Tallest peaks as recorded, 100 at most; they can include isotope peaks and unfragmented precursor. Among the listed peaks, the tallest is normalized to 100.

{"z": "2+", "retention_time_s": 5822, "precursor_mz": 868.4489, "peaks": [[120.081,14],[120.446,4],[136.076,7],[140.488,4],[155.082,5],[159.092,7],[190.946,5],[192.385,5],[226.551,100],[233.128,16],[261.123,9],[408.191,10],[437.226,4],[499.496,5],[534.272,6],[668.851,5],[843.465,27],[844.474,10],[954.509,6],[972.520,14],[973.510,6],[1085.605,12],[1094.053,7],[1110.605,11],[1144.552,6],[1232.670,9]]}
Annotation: 534.27 = y5 | 972.52 = y9 | 1085.61 = y10 | 1232.67 = y11 | 954.51 = y9-H2O | 408.19 = PYF internal | 120.08 = imm(F) | 136.08 = imm(Y) | 159.09 = imm(W)
Ranking:
* WGPYFIEPVLAGMQK, probability 0.90
Modified residues: none
Monoisotopic mass: 1734.8803 Da
Cleavages seen: 4 of 14
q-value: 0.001
Order taken from the database: W1-Y4, E7-L10, A11-K15

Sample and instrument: The sample derives from Fomitopsis pinicola. The peptides result from digestion with trypsin. Data acquired on Orbitrap Exploris 480.